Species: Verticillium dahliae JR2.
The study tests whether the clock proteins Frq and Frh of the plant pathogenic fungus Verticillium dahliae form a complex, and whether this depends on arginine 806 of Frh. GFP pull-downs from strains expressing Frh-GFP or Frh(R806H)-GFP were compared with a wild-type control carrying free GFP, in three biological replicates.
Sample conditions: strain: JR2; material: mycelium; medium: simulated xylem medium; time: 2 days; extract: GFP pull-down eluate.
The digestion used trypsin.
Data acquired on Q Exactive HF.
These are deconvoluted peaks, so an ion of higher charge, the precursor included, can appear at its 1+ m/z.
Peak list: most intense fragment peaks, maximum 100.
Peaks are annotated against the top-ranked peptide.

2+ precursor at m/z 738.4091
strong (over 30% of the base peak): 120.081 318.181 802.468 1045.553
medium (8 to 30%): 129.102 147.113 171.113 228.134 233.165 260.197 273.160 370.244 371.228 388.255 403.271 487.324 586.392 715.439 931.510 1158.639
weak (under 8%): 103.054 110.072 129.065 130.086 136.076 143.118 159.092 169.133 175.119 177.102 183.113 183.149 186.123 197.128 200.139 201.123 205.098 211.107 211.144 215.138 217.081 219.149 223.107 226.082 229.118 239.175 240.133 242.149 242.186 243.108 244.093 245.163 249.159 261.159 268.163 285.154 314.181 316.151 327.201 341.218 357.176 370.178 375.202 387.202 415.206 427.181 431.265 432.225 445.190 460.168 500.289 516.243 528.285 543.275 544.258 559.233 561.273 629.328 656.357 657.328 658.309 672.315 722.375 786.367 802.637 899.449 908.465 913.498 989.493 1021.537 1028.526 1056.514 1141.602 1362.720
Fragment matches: {"147.113": "y1 +K", "260.197": "y2 +L", "388.255": "y3 +Q", "487.324": "y4 +V", "586.392": "y5 +V", "715.439": "y6 +E", "802.468": "y7 +S", "931.510": "y8 +E", "1045.553": "y9 +N", "1158.639": "y10 +L", "1362.720": "y12 +GF", "171.113": "b2 +LG", "318.181": "b3 +F", "431.265": "b4 +L", "989.493": "b9", "129.102": "y1-H2O", "130.086": "y1-NH3", "242.186": "y2-H2O", "370.244": "y3-H2O", "371.228": "y3-NH3", "913.498": "y8-H2O", "1028.526": "y9-NH3", "1141.602": "y10-NH3", "528.285": "b5-NH3", "657.328": "b6-NH3", "143.118": "a2", "403.271": "a4", "177.102": "GF-CO internal", "200.139": "LN-CO internal", "201.123": "EV-CO internal", "205.098": "GF internal", "211.107": "EV-H2O internal", "217.081": "ES internal", "226.082": "NE-H2O internal", "228.134": "LN internal", "229.118": "EV internal", "233.165": "FL-CO internal", "242.149": "QL internal", "244.093": "NE internal", "261.159": "FL internal", "316.151": "SEV internal", "327.201": "VVQ internal", "341.218": "VQL internal", "357.176": "LNE internal", "375.202": "FLN internal", "432.225": "GFLN internal", "445.190": "ESEV internal", "460.168": "NESE internal", "120.081": "imm(F)"}
Best match: LGFLNESEVVQLK - confident
Elemental formula: C67H110N16O21
Explained intensity: 82%
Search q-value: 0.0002
Observed mass: 1474.804 Da
Order taken from the database: none